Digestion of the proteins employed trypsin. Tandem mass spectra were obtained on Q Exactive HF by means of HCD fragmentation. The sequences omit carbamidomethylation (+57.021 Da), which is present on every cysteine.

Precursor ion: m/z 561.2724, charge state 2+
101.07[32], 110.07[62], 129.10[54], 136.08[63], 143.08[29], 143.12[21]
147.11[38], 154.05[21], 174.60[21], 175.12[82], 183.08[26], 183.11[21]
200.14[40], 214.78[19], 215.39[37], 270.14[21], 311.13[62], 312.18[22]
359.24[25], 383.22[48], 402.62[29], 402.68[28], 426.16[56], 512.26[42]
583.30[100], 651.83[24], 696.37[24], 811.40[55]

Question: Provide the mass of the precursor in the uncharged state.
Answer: The calculation (m/z − 1.00728) × 2 returns 1120.530 Da.

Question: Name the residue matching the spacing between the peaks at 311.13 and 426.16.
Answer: The separation is 115.03, consistent with aspartate (D) at residue mass 115.03.

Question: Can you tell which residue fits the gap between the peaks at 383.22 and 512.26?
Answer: gap=129.04; residue=glutamate (E); residue mass=129.04

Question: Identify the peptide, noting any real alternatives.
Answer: (pyro)-QAQDLAEAHR
Match confidence: secure, 99%
Lower-ranked matches: n/a

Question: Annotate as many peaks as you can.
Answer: 175.12 y1 +R | 312.18 y2 +H | 383.22 y3 +A | 512.26 y4 +E | 583.30 y5 +A | 696.37 y6 +L | 811.40 y7 +D | 183.08 b2 +(pyro)-QA | 311.13 b3 +Q | 426.16 b4 +D | 101.07 imm Q | 110.07 imm H

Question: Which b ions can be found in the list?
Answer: b2, b3 and b4.

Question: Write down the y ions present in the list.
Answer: y1, y2, y3, y4, y5, y6 and y7.

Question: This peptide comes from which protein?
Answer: 26S proteasome non-ATPase regulatory subunit 9 (PSMD9, A0A4X1UAE8), residues 108 to 117.